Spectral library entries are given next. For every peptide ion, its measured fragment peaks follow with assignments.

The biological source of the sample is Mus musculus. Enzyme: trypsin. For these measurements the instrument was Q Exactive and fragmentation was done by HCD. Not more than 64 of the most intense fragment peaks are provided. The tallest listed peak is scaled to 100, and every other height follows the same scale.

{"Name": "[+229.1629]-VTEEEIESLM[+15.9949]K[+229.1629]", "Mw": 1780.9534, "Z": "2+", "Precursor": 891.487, "mz_values": [136.076,159.133,173.150,175.119,175.156,176.160,186.153,188.160,198.124,229.166,230.170,243.134,248.181,259.092,273.212,301.244,313.244,315.260,329.239,343.254,345.197,376.276,386.260,430.286,456.338,459.313,491.305,523.312,531.334,541.317,559.329,572.399,573.355,616.885,659.429,660.375,686.907,688.372,722.428,770.458,788.472,789.416,817.414,850.481,858.966,859.485,884.477,901.558,902.501,930.499,1030.603,1059.539,1128.568,1146.572,1159.637,1160.643,1241.649,1259.652,1342.694,1371.721,1389.733,1559.810,1560.837,1562.840], "intensity_values": [2,2,4,2,3,6,6,9,2,3,100,2,4,2,9,26,2,5,24,6,17,25,3,8,2,22,2,2,3,2,11,5,2,9,13,4,7,10,2,3,8,3,21,5,6,54,2,6,2,9,4,9,3,4,2,3,4,2,3,2,8,2,6,6], "ann": ["","","","","","","","","","","intact tag","","","","","a1","","","b1","","","y1","","b2","","y2-CH4SO","","y2","a3","b3-H2O","b3","y3-CH4SO","","","y4-CH4SO","a4","","b4","","","y5-CH4SO","a5","b5","","","precursor-CH4SO++","","y6-CH4SO","a6","b6","y7-CH4SO","b7","b8-H2O","b8","y8-CH4SO","y8-CH4SO iso1","b9-H2O","b9","b10-CH4SO","","y10-CH4SO","","",""]}
Probability: 99%

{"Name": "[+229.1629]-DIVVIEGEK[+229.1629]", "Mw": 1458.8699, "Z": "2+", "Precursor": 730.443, "mz_values": [100.104,110.072,120.081,136.076,173.149,175.119,175.156,176.160,185.165,186.153,188.160,201.123,213.160,219.147,230.170,230.179,230.182,245.076,247.197,248.181,273.212,313.244,315.259,343.255,344.194,345.197,359.249,376.276,430.256,430.286,457.297,458.281,463.310,505.318,529.356,534.254,544.330,556.353,557.350,561.341,562.340,628.377,628.424,647.340,656.418,673.372,691.383,721.438,721.941,727.420,769.503,804.467,898.546,903.536,955.567,1002.602,1084.615,1115.685,1230.720,1301.744,1302.753,1304.761], "intensity_values": [1,4,3,3,3,5,1,6,2,4,8,1,3,2,77,1,1,1,2,5,16,2,2,2,2,100,2,46,1,27,3,67,1,6,11,1,1,1,69,2,43,10,7,2,51,5,21,2,2,2,14,23,11,19,3,11,4,7,2,2,11,11], "ann": ["","","","","","","","","internal IV-CO","","","","internal IV","","intact tag","","","","","","","","","","","b1","y1-NH3","y1","","a2","","b2","","y2","a3","","y3-H2O","","b3","","y3","","a4","","b4","y4-H2O","y4","precursor-H2O++","precursor-H2O++ iso1","","b5","y5","b6","y6","b7","y7","b8","y8","","","",""]}
Probability: 99%